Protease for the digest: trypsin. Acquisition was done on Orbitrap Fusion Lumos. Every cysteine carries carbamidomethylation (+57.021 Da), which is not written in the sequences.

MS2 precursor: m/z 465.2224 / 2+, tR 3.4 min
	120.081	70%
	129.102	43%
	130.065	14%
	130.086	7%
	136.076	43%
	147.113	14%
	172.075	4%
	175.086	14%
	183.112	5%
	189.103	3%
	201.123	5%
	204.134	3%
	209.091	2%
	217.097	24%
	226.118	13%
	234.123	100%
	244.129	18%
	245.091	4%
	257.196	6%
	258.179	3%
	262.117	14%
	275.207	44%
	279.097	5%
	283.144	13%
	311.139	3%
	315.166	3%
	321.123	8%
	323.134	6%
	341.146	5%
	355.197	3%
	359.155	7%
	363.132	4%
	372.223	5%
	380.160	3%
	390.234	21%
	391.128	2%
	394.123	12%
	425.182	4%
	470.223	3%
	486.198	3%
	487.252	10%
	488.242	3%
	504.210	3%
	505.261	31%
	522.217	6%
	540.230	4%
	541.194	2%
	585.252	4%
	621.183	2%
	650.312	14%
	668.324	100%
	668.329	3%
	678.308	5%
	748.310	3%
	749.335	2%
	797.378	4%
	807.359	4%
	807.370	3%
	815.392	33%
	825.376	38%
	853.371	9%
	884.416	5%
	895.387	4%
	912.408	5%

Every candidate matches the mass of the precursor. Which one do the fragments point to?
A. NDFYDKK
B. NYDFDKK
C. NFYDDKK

Select C (NFYDDKK).

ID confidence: almost certain, 99%
Explained peaks:
668.324: y5
234.123: a2
120.081: imm F
275.207: y2
129.102: y1-H2O
136.076: imm Y
815.392: y6
505.261: y4
390.234: y3
244.129: y4-H2O++
650.312: y5-H2O
147.113: y1
262.117: b2
283.144: int(FY-CO)
394.123: int(YDD)
487.252: y4-H2O
130.086: y1-NH3
359.155: int(DDK)
257.196: y2-H2O
522.217: int(YDDK)
279.097: int(YD)
372.223: y3-H2O
245.091: b2-NH3
797.378: y6-H2O
425.182: b3
311.139: int(FY)
258.179: y2-NH3
541.194: int(FYDD)